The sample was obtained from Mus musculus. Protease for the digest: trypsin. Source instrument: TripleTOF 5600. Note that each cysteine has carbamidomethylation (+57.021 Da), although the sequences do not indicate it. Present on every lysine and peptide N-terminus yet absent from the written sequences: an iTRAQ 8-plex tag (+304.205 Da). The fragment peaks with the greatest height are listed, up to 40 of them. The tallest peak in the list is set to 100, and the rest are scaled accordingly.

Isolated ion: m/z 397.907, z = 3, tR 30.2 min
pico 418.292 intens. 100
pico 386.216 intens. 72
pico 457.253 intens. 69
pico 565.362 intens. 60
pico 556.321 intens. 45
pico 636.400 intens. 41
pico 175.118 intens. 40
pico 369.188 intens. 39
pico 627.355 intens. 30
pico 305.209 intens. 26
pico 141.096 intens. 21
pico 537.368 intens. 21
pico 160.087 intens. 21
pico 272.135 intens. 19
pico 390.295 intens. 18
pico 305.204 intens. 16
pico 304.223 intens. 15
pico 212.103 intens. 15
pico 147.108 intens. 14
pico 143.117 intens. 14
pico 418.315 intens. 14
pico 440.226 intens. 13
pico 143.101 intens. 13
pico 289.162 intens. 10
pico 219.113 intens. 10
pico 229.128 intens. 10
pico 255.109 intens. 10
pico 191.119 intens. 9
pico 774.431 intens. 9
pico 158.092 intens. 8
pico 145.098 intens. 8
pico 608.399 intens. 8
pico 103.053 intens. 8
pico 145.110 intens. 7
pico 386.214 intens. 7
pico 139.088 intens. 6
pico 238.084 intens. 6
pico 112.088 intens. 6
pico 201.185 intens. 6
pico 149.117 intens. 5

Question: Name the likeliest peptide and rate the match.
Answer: LFAVAPNR
How sure: 0.99

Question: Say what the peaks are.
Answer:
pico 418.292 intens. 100 b1
pico 386.216 intens. 72 unknown
pico 457.253 intens. 69 y4
pico 565.362 intens. 60 b2
pico 556.321 intens. 45 y5
pico 636.400 intens. 41 b3
pico 175.118 intens. 40 y1
pico 369.188 intens. 39 y3-NH3
pico 627.355 intens. 30 y6
pico 305.209 intens. 26 cleaved tag
pico 141.096 intens. 21 unknown
pico 537.368 intens. 21 a2
pico 160.087 intens. 21 unknown
pico 272.135 intens. 19 y2-NH3
pico 390.295 intens. 18 a1
pico 305.204 intens. 16 unknown
pico 304.223 intens. 15 unknown
pico 212.103 intens. 15 PN internal
pico 147.108 intens. 14 unknown
pico 143.117 intens. 14 unknown
pico 418.315 intens. 14 unknown
pico 440.226 intens. 13 y4-NH3
pico 143.101 intens. 13 unknown
pico 289.162 intens. 10 y2
pico 219.113 intens. 10 FA internal
pico 229.128 intens. 10 y4(2+)
pico 255.109 intens. 10 unknown
pico 191.119 intens. 9 FA-CO internal
pico 774.431 intens. 9 y7
pico 158.092 intens. 8 y1-NH3
pico 145.098 intens. 8 unknown
pico 608.399 intens. 8 a3
pico 103.053 intens. 8 unknown
pico 145.110 intens. 7 unknown
pico 386.214 intens. 7 y3
pico 139.088 intens. 6 unknown
pico 238.084 intens. 6 unknown
pico 112.088 intens. 6 imm. R-NH3
pico 201.185 intens. 6 unknown
pico 149.117 intens. 5 unknown

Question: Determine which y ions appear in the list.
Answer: y1, y2, y3, y4, y5, y6 and y7.

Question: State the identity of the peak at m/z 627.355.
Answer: The ion y6 accounts for m/z 627.355: the last 6 residues (AVAPNR), charge 1+.

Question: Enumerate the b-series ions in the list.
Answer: b1, b2 and b3.

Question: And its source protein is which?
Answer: Collagen alpha-2(VI) chain (Col6a2, Q02788), residues 202 to 209.